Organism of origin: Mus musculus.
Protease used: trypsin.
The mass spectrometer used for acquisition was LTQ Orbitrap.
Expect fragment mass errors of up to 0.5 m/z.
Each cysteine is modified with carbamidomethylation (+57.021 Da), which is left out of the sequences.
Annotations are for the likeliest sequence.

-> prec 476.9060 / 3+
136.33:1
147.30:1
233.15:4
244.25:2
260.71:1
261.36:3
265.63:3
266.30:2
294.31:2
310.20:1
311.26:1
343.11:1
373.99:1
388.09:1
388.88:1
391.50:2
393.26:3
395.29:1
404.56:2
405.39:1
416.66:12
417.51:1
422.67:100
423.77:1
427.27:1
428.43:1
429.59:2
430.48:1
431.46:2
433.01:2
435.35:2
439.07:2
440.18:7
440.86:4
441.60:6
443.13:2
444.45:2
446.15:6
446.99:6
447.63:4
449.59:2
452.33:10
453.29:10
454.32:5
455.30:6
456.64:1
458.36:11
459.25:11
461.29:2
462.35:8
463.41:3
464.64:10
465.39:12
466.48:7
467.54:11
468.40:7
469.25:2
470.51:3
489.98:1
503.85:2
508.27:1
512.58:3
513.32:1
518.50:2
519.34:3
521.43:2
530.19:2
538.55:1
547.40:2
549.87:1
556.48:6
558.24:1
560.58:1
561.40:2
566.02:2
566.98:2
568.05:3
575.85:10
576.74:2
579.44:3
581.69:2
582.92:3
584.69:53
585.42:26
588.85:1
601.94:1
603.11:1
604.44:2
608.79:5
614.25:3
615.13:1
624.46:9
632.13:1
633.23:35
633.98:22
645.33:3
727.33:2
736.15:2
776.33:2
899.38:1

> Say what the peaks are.
294.31: y2 | 393.26: y3 | 645.33: y5 | 462.35: y7²⁺ | 556.48: y9²⁺ | 584.69: y10²⁺ | 633.23: y11²⁺ | 422.67: y11³⁺ | 575.85: y10-H2O²⁺ | 416.66: y11-H2O³⁺ | 233.15: a2 | 624.46: y11-H2O²⁺ or b11²⁺

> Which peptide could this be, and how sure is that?
YPGSTFMDHVLR(+6)
How sure: 99%
Lower-ranked matches: nothing close

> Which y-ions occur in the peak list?
y2, y3, y5, y7, y9, y10 and y11.

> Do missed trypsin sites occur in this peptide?
Missed sites: 0.